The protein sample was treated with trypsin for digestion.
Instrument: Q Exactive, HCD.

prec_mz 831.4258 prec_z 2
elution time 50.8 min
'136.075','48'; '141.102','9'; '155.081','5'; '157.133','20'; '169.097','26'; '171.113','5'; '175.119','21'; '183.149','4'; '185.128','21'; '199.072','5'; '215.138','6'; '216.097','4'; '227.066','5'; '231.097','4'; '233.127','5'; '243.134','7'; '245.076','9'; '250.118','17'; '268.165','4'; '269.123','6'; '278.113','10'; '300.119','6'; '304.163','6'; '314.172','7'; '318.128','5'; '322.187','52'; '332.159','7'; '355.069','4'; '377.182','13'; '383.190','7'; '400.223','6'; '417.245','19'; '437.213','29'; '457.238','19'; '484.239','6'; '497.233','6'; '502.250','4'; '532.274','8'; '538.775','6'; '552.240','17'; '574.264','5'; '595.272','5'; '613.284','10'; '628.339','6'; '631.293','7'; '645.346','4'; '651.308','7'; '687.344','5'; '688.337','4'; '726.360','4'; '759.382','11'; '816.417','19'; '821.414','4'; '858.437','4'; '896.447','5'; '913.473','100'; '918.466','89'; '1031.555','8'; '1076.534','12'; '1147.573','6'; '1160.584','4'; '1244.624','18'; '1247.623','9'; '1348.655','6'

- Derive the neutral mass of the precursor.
  M = (m/z − 1.00728) × 2 = 1660.837 Da.

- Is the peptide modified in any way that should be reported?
  Yes, the following: deamidation on N12.

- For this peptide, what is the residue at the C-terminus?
  It is arginine (R).

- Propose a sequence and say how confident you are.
  ALETSEIPGIVN(+0.98)DFR (99%)

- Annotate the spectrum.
  157.133 (a2); 175.119 (y1); 185.128 (b2); 268.165 (IPG internal); 300.119 (ETS-H2O internal); 314.172 (b3); 318.128 (ETS internal); 322.187 (y2); 437.213 (y3); 484.239 (b5-H2O); 502.250 (b5); 552.240 (y4); 613.284 (b6-H2O); 631.293 (b6); 651.308 (y5); 726.360 (b7-H2O); 821.414 (y7); 918.466 (y8); 1031.555 (y9); 1160.584 (y10); 1247.623 (y11)

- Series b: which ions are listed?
  b2, b3, b5 and b6.

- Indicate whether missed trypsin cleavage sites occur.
  No missed sites.

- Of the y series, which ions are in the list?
  y1, y2, y3, y4, y5, y7, y8, y9, y10 and y11.